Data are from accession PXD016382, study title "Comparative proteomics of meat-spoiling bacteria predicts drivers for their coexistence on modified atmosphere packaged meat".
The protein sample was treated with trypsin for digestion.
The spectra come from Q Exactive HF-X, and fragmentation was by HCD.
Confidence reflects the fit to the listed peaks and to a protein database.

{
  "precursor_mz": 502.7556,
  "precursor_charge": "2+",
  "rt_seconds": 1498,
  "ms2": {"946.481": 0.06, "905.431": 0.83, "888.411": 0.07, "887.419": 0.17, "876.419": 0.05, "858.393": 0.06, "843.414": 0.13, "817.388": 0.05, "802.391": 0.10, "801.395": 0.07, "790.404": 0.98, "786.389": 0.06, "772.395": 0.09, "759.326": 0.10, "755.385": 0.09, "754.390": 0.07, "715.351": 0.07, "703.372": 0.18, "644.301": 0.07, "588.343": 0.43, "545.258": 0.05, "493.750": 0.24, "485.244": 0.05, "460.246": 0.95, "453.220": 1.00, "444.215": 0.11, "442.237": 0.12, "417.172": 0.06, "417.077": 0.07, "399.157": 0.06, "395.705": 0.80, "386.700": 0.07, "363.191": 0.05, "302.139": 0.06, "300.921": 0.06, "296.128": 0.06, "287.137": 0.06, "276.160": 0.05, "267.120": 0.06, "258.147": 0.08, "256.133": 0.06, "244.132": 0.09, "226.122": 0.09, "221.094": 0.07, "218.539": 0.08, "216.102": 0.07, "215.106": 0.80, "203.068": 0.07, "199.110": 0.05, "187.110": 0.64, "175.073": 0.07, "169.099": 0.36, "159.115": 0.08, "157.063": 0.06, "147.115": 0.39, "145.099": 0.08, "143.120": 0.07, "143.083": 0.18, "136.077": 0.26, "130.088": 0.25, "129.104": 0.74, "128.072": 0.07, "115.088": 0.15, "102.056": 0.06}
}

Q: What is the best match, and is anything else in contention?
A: VDSDKPSEK
Confidence: 0.99

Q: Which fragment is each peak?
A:
Imm-E: 102.056
y1-H2O: 129.104
y1-NH3: 130.088
y1: 147.115
int DS-CO: 175.073
a2: 187.110
int DS: 203.068
b2: 215.106
int DK: 244.132
y2-H2O: 258.147
y2: 276.160
b3: 302.139
y3: 363.191
y7-H2O^2: 386.700
y7^2: 395.705
b4-H2O: 399.157
b4: 417.172
y4-H2O: 442.237
y8-H2O^2: 444.215
y8^2: 453.220
y4: 460.246
precursor-H2O^2: 493.750
b5: 545.258
y5: 588.343
y6: 703.372
y7-H2O: 772.395
y7: 790.404
b8: 858.393
y8-H2O: 887.419
y8-NH3: 888.411
y8: 905.431

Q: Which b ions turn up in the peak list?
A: b2, b3, b4, b5 and b8.

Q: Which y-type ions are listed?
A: y1, y2, y3, y4, y5, y6, y7 and y8.

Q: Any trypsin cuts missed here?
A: No, none.

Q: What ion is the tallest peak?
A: The ion at m/z 453.220 is y8^2, corresponding to the last 8 residues (DSDKPSEK), charge 2+.